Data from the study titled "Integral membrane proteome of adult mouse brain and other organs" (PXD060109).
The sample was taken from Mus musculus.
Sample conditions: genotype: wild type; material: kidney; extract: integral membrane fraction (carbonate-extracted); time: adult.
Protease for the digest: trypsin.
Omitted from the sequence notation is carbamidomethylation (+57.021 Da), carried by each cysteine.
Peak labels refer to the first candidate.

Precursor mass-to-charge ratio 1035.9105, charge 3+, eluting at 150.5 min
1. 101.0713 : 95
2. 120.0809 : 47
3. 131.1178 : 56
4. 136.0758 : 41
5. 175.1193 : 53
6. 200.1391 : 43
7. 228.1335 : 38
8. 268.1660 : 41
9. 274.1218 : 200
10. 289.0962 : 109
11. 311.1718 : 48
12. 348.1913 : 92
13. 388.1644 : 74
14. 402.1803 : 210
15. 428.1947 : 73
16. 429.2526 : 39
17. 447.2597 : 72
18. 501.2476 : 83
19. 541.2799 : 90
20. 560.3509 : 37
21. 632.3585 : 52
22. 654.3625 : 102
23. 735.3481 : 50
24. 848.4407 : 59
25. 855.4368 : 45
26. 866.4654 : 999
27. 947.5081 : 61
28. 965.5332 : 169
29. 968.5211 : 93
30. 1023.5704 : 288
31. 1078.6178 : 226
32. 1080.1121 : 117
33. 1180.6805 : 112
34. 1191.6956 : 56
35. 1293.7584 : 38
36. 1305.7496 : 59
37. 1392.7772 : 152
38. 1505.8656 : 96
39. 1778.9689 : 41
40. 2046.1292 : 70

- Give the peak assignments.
  * 175.1193 = y1 +R
* 632.3585 = y6
* 866.4654 = y8 +PH
* 965.5332 = y9 +V
* 1078.6178 = y10 +L
* 1191.6956 = y11 +I
* 1305.7496 = y12 +N
* 1392.7772 = y13 +S
* 1505.8656 = y14 +L
* 1778.9689 = y16 +CI
* 2046.1292 = y19 +PGL
* 1023.5704 = y19 2+
* 1080.1121 = y20 2+ +L
* 274.1218 = b2 +LC
* 402.1803 = b3 +Q
* 501.2476 = b4 +V
* 735.3481 = b6 +SF
* 848.4407 = b7 +L
* 947.5081 = b8 +V
* 200.1391 = internal QV-CO
* 228.1335 = internal QV
* 268.1660 = internal LPG
* 289.0962 = internal CQ
* 348.1913 = internal SFL
* 388.1644 = internal CQV
* 428.1947 = internal PGLC
* 447.2597 = internal VSFL
* 541.2799 = internal PGLCI
* 654.3625 = internal PGLCIL
* 101.0713 = immonium Q
* 120.0809 = immonium F

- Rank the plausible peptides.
  LCQVSFLVLPGLCILSNILVPHGMGVLR
Match probability: 0.99

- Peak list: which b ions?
  b2, b3, b4, b6, b7 and b8.

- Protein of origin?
  Solute carrier family 22 (organic anion/cation transporter), member 12 (Slc22a12, A0A0R4J1I9), residues 407 to 434.

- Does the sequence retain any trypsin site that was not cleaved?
  Zero missed sites.